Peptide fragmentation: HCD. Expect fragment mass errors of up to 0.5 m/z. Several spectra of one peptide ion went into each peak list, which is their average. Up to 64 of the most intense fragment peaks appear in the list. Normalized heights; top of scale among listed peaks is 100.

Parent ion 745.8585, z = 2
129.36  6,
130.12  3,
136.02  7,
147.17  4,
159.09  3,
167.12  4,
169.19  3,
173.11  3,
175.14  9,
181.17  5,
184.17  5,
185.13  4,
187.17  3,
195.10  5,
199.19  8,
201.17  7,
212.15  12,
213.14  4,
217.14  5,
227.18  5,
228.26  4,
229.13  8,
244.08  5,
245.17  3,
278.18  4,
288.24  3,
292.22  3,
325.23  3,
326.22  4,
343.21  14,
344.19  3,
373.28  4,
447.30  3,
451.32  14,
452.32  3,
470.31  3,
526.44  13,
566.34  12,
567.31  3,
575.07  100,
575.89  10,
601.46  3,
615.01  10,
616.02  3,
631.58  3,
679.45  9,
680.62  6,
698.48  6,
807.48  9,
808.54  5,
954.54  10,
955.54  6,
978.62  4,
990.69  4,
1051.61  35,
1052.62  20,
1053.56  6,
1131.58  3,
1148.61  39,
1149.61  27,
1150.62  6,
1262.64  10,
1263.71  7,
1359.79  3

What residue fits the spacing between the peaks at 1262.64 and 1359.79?
The residue matching the gap of 97.15 is proline (P), residue mass 97.05.

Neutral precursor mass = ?
That works out to 1489.702 Da: (m/z − 1.00728) × 2.

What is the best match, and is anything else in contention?
MPNPPFQIDFER [0.99]

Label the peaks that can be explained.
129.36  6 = unassigned,
130.12  3 = unassigned,
136.02  7 = unassigned,
147.17  4 = unassigned,
159.09  3 = unassigned,
167.12  4 = unassigned,
169.19  3 = unassigned,
173.11  3 = unassigned,
175.14  9 = y1+,
181.17  5 = unassigned,
184.17  5 = unassigned,
185.13  4 = unassigned,
187.17  3 = unassigned,
195.10  5 = unassigned,
199.19  8 = unassigned,
201.17  7 = a2+,
212.15  12 = b2-NH3+,
213.14  4 = unassigned,
217.14  5 = unassigned,
227.18  5 = unassigned,
228.26  4 = unassigned,
229.13  8 = b2+,
244.08  5 = unassigned,
245.17  3 = unassigned,
278.18  4 = unassigned,
288.24  3 = unassigned,
292.22  3 = unassigned,
325.23  3 = b3-H2O+,
326.22  4 = b3-NH3+,
343.21  14 = b3+,
344.19  3 = unassigned,
373.28  4 = unassigned,
447.30  3 = unassigned,
451.32  14 = y3+,
452.32  3 = y3+ isotope,
470.31  3 = unassigned,
526.44  13 = y8++,
566.34  12 = y4+,
567.31  3 = y4+ isotope,
575.07  100 = y9++,
575.89  10 = unassigned,
601.46  3 = unassigned,
615.01  10 = unassigned,
616.02  3 = unassigned,
631.58  3 = unassigned,
679.45  9 = y5+,
680.62  6 = unassigned,
698.48  6 = unassigned,
807.48  9 = y6+,
808.54  5 = y6+ isotope,
954.54  10 = y7+,
955.54  6 = y7+ isotope,
978.62  4 = unassigned,
990.69  4 = unassigned,
1051.61  35 = y8+,
1052.62  20 = y8+ isotope,
1053.56  6 = unassigned,
1131.58  3 = y9-NH3+,
1148.61  39 = y9+,
1149.61  27 = y9+ isotope,
1150.62  6 = unassigned,
1262.64  10 = y10+,
1263.71  7 = y10+ isotope,
1359.79  3 = y11+

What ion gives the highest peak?
m/z 575.07 is labelled y9++, which refers to the last 9 residues (PPFQIDFER), charge 2+.

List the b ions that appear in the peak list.
b2 and b3.